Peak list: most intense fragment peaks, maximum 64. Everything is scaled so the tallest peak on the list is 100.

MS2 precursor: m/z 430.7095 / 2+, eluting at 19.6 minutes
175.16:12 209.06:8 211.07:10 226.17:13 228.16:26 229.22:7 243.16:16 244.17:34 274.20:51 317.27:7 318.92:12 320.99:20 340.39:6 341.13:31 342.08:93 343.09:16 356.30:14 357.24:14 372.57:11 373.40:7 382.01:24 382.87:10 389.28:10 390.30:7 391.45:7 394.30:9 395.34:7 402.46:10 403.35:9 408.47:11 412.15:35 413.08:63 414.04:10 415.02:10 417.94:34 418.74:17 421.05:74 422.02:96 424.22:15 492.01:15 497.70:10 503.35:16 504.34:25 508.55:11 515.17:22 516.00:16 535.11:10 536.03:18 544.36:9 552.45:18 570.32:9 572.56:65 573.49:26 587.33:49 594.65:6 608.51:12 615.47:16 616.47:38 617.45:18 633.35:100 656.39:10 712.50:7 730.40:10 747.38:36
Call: INEDDVR [high, 99%]
Modifications: none | Elemental formula: C34H57N11O15 | Matched intensity: 31% | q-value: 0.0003 | Residues whose order the peaks leave open: none
Peak labels: 175.16 [y1] | 211.07 [b2-NH3] | 228.16 [b2] | 274.20 [y2] | 317.27 [y5 2+] | 340.39 [b3-NH3] | 357.24 [b3] | 389.28 [y3] | 422.02 [p-H2O 2+] | 504.34 [y4] | 587.33 [b5] | 633.35 [y5] | 730.40 [y6-NH3] | 747.38 [y6]

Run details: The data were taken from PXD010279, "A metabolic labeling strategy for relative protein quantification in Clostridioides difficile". Taxon: Clostridioides difficile 630. Recorded for this sample: strain: 630Δerm; material: cells; extract: cytosolic protein fraction; medium: brain heart infusion (BHI) complex medium; time: late exponential phase; internal standard: 15N-labelled cells grown on 15N-CDCM. Peptides were produced with trypsin as the protease. Fragment spectra were generated by CID and measured on LTQ Orbitrap Velos. Fragments were measured at unit resolution, so match them within 0.5 m/z.